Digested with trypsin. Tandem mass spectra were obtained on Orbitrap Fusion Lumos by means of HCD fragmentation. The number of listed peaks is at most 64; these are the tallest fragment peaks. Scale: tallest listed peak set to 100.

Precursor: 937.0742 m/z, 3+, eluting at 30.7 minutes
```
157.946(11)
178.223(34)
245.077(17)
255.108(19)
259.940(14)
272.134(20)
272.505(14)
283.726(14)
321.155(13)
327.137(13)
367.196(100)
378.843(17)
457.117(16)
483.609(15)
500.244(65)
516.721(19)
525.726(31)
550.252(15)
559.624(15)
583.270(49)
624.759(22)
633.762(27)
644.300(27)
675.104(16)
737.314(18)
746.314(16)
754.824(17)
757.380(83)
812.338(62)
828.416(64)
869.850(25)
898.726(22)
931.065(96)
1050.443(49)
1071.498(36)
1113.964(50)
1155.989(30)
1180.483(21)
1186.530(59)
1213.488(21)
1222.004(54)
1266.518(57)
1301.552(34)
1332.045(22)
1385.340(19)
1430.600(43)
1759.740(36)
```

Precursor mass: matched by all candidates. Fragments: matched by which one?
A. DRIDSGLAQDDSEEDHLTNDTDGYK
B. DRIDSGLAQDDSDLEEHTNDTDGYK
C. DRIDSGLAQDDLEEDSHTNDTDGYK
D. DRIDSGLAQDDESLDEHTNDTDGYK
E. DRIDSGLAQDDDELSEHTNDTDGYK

DRIDSGLAQDDDELSEHTNDTDGYK, listed as E.

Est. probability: 0.99
Ions assigned:
y3	367.196
prec-18^3+	931.065
b7	757.380
b4	500.244
b8	828.416
y7	812.338
b11	1186.530
y11	1266.518
b22^2+	1222.004
b20^2+	1113.964
y9	1050.443
y5	583.270
b13	1430.600
b16	1759.740
b10	1071.498
b12	1301.552
y9^2+	525.726
b6	644.300
y11^2+	633.762
y15^2+	869.850
y24^3+	898.726
b24^2+	1332.045
y11-18^2+	624.759
b22-17^2+	1213.488
b2	272.134
b2-17	255.108
y9-18^2+	516.721
y13^2+	754.824
DE internal	245.077
y13-17^2+	746.314